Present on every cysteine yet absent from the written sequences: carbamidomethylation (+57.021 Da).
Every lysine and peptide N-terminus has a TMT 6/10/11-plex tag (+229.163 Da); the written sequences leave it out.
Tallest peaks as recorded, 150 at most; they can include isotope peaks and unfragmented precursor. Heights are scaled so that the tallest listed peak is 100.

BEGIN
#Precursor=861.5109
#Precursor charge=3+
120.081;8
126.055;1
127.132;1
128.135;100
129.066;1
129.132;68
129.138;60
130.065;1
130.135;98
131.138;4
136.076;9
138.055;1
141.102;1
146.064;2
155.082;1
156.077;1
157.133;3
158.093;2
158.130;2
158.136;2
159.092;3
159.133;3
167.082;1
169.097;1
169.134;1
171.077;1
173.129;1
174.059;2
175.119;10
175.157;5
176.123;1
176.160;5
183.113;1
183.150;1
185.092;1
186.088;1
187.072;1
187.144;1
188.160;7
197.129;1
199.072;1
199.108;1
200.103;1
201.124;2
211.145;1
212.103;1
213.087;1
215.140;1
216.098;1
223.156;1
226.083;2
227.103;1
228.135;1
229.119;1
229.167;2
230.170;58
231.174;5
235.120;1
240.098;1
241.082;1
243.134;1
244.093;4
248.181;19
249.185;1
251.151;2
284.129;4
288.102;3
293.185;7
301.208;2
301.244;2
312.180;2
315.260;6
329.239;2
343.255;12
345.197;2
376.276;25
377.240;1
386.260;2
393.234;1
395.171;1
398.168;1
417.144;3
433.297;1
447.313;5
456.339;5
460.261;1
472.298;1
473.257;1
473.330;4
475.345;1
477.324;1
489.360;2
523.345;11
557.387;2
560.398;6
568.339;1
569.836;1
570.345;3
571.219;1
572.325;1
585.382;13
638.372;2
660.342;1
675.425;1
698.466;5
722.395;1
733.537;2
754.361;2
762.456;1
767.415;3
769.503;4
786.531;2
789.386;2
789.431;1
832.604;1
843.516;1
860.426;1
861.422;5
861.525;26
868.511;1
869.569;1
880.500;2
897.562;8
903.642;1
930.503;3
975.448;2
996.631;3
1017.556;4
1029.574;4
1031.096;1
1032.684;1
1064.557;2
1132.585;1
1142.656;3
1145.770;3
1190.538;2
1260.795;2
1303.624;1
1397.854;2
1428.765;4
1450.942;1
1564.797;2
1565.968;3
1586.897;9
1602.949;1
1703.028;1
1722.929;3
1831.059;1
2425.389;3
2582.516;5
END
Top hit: LLEIAQVPKDHLEDFK, 0.99
Modifications: only the fixed ones
Mass error: +0.8 ppm
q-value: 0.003
Peaks accounted for: 120.081 imm(F); 127.132 tag reporter; 128.135 tag reporter; 129.132 tag reporter; 129.138 tag reporter; 130.135 tag reporter; 131.138 tag reporter; 230.170 tag ion; 231.174 tag ion M+1; 315.260 a_1; 343.255 b_1; 376.276 y_1; 456.339 b_2; 523.345 y_2; 557.387 a_3; 570.345 internal PKD; 585.382 b_3; 638.372 y_3; 698.466 b_4; 767.415 y_4; 769.503 b_5; 869.569 a_6; 880.500 y_5; 897.562 b_6; 996.631 b_7; 1017.556 y_6; 1132.585 y_7; 1450.942 b_9; 1565.968 b_10; 1586.897 y_9; 1703.028 b_11; 2582.516 p

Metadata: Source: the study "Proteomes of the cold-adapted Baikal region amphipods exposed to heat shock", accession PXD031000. The sample: organism: Eulimnogammarus verrucosus; material: whole body; mixed conditions: heat shock (24.6 °C, 24 h), control 6 °C before and after exposition, pooled reference. Protease used: trypsin. MS instrument: Q Exactive. Charge deconvolution was applied to those fragments whose charge was readable.